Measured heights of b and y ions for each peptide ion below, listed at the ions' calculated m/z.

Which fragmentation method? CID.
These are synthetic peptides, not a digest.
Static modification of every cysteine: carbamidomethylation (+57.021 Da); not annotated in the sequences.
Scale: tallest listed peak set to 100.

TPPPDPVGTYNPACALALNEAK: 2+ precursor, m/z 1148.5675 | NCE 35
<pre>
	461.235=2 (y4)
	508.240=7 (b5)
	574.320=2 (y5)
	645.357=3 (y6)
	704.361=2 (b7)
	758.441=2 (y7)
	829.478=1 (y8)
	894.951=5 (y17(2+))
	989.508=2 (y9)
	1000.991=2 (y19(2+))
	1049.517=100 (y20(2+))
	1098.044=5 (y21(2+))
	1139.537=3 (b11)
	1157.598=4 (y11)
	1271.641=3 (y12)
	1307.627=1 (b13)
	1434.705=2 (y13)
	1535.752=1 (y14)
	1592.774=7 (y15)
	1651.778=2 (b16)
	1722.816=2 (b17)
	1788.895=20 (y17)
	1835.900=1 (b18)
</pre>

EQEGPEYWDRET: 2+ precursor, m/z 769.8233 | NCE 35
<pre>
	249.108=2 (y2)
	258.108=3 (b2)
	387.151=5 (b3)
	405.209=16 (y3)
	435.193=2 (y6(2+))
	444.173=6 (b4)
	499.714=4 (y7(2+))
	520.236=43 (y4)
	541.225=4 (b5)
	548.241=9 (y8(2+))
	576.751=10 (y9(2+))
	641.273=21 (y10(2+))
	645.773=13 (b10(2+))
	670.268=11 (b6)
	705.302=13 (y11(2+))
	706.315=76 (y5)
	710.294=100 (b11(2+))
	833.331=8 (b7)
	869.379=56 (y6)
	998.421=5 (y7)
	1019.411=10 (b8)
	1095.474=25 (y8)
	1134.438=9 (b9)
	1152.496=37 (y9)
	1281.538=16 (y10)
	1290.539=8 (b10)
</pre>

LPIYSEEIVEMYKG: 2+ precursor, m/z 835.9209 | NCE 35
<pre>
	324.228=10 (b3)
	367.198=20 (y3)
	484.742=2 (y8(2+))
	487.292=12 (b4)
	498.238=32 (y4)
	549.263=2 (y9(2+))
	574.324=15 (b5)
	592.779=2 (y10(2+))
	627.281=52 (y5)
	674.310=5 (y11(2+))
	703.366=12 (b6)
	726.349=38 (y6)
	730.853=5 (y12(2+))
	779.379=100 (y13(2+))
	798.405=20 (b13(2+))
	945.493=25 (b8)
	968.476=30 (y8)
	1044.561=32 (b9)
	1097.518=30 (y9)
	1173.604=43 (b10)
	1184.550=92 (y10)
	1304.644=25 (b11)
	1347.614=83 (y11)
	1460.698=32 (y12)
	1467.708=25 (b12)
	1557.750=5 (y13)
</pre>

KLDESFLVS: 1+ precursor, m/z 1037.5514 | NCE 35
<pre>
	357.213=1 (b3)
	486.256=2 (b4)
	573.288=3 (b5)
	720.356=8 (b6)
	833.440=29 (b7)
	932.509=100 (b8)
</pre>

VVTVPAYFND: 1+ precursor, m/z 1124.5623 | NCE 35
<pre>
	558.219=2 (y4)
	726.309=100 (y6)
	730.413=2 (b7)
	825.378=8 (y7)
	877.482=2 (b8)
	926.425=9 (y8)
	991.525=5 (b9)
</pre>

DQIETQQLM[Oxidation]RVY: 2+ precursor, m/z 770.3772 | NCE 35
<pre>
	244.093=4 (b2)
	281.150=2 (y2)
	357.177=4 (b3)
	437.251=12 (y3)
	486.219=4 (b4)
	584.286=9 (y4)
	587.267=3 (b5)
	630.306=100 (b10(2+))
	648.834=6 (y10(2+))
	679.840=78 (b11(2+))
	697.370=8 (y5)
	715.326=3 (b6)
	825.429=6 (y6)
	843.384=3 (b7)
	953.487=3 (y7)
	956.468=6 (b8)
	1054.535=7 (y8)
	1103.504=9 (b9)
	1183.578=5 (y9)
	1259.605=4 (b10)
	1296.662=2 (y10)
</pre>

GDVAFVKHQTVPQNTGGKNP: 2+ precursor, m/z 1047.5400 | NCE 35
<pre>
	415.230=2 (y4)
	472.251=3 (y5)
	573.299=4 (y6)
	589.298=9 (b6)
	687.342=1 (y7)
	717.393=3 (b7)
	753.395=3 (y14(2+))
	802.929=2 (y15(2+))
	811.918=2 (b15(2+))
	815.401=8 (y8)
	840.429=6 (b16(2+))
	854.452=1 (b8)
	868.939=3 (b17(2+))
	876.463=9 (y16(2+))
	911.982=2 (y17(2+))
	912.453=94 (y9)
	932.987=43 (b18(2+))
	961.516=44 (y18(2+))
	982.510=68 (b9)
	1011.522=21 (y10)
	1019.029=1 (y19(2+))
	1083.558=5 (b10)
	1112.569=5 (y11)
	1182.627=100 (b11)
	1240.628=4 (y12)
	1279.679=7 (b12)
	1377.687=22 (y13)
	1407.738=3 (b13)
	1521.781=4 (b14)
	1622.828=2 (b15)
</pre>

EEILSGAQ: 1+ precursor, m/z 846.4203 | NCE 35
<pre>
	259.092=2 (b2)
	275.135=2 (y3)
	362.167=26 (y4)
	372.177=5 (b3)
	475.251=28 (y5)
	485.261=4 (b4)
	572.293=18 (b5)
	588.335=20 (y6)
	629.314=13 (b6)
	700.351=100 (b7)
	717.378=1 (y7)
</pre>

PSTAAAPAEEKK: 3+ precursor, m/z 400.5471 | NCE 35
<pre>
	147.113=4 (y1)
	185.092=8 (b2)
	202.629=1 (y3(2+))
	275.208=16 (y2)
	286.140=1 (b3)
	302.669=2 (y5(2+))
	351.195=100 (y6(2+))
	357.177=7 (b4)
	386.714=14 (y7(2+))
	404.250=1 (y3)
	422.232=9 (y8(2+))
	428.214=21 (b5)
	457.751=16 (y9(2+))
	499.251=42 (b6)
	508.275=62 (y10(2+))
	527.264=3 (b11(2+))
	533.293=14 (y4)
	551.791=26 (y11(2+))
	604.330=15 (y5)
	667.341=2 (b8)
	701.383=27 (y6)
	772.420=3 (y7)
	796.384=2 (b9)
	843.457=2 (y8)
	925.426=1 (b10)
</pre>

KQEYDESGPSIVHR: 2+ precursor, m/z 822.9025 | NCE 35
<pre>
	257.161=3 (b2)
	312.178=14 (y2)
	386.203=6 (b3)
	411.246=29 (y3)
	491.259=3 (y9(2+))
	517.725=1 (b9(2+))
	524.330=8 (y4)
	548.773=1 (y10(2+))
	549.267=6 (b4)
	611.362=4 (y5)
	617.783=2 (b11(2+))
	630.304=5 (y11(2+))
	664.294=47 (b5)
	694.826=6 (y12(2+))
	708.415=40 (y6)
	735.847=3 (b13(2+))
	758.855=38 (y13(2+))
	765.437=58 (y7)
	793.336=19 (b6)
	852.469=70 (y8)
	880.368=10 (b7)
	937.390=10 (b8)
	981.511=100 (y9)
	1034.443=1 (b9)
	1096.538=44 (y10)
	1121.475=3 (b10)
	1234.559=18 (b11)
	1259.601=44 (y11)
	1333.627=17 (b12)
	1388.644=50 (y12)
	1470.686=28 (b13)
	1516.703=7 (y13)
</pre>

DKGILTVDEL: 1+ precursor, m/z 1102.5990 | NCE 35
<pre>
	376.171=1 (y3)
	414.235=3 (b4)
	527.319=31 (b5)
	576.288=6 (y5)
	628.366=19 (b6)
	689.372=16 (y6)
	727.435=88 (b7)
	802.456=3 (y7)
	842.462=100 (b8)
	859.477=13 (y8)
	971.504=95 (b9)
	987.572=50 (y9)
</pre>

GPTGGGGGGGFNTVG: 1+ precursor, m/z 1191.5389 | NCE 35
<pre>
	484.215=2 (b7)
	541.237=5 (b8)
	598.258=5 (b9)
	655.279=7 (b10)
	708.331=3 (y8)
	765.353=8 (y9)
	802.348=20 (b11)
	822.374=10 (y10)
	879.396=8 (y11)
	916.391=59 (b12)
	936.417=27 (y12)
	1017.438=31 (b13)
	1037.465=24 (y13)
	1116.507=100 (b14)
	1134.517=7 (y14)
</pre>